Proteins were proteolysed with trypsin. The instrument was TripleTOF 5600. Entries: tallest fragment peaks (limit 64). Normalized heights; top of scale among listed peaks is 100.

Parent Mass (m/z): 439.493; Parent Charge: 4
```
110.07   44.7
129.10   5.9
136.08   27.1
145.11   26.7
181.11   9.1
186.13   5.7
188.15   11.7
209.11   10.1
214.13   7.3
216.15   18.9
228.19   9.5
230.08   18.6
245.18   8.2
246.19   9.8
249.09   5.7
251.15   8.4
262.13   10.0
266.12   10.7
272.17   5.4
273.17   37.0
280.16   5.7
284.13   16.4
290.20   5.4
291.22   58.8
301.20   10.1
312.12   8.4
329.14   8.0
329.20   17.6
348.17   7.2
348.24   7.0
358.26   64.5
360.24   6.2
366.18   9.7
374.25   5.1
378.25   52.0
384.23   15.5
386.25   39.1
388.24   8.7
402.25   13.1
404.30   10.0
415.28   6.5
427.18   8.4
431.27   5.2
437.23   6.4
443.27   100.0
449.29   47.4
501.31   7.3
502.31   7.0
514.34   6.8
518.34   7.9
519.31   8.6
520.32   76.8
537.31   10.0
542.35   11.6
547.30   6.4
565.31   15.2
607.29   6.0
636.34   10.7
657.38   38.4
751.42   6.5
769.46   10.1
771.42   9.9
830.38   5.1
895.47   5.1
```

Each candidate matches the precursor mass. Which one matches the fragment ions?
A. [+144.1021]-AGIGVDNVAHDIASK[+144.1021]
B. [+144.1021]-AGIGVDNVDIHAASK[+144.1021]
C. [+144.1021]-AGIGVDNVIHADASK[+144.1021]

The answer is [+144.1021]-AGIGVDNVDIHAASK[+144.1021], option B. Tally of matched b and y ions: 10 for A, 12 for B and 10 for C.

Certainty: secure
Assigned peaks: 443.27 (b4), 520.32 (y4), 358.26 (a3), 291.22 (y1), 378.25 (y2), 449.29 (y3), 110.07 (imm. H), 386.25 (b3), 657.38 (b6), 273.17 (b2), 145.11 (cleaved tag), 216.15 (b1), 329.20 (y5++), 188.15 (a1), 542.35 (b5), 771.42 (b7), 366.18 (int DIH), 181.11 (y2-NH3++), 251.15 (int IH), 245.18 (a2), 502.31 (y4-H2O), 415.28 (a4), 360.24 (y2-H2O), 431.27 (y3-H2O)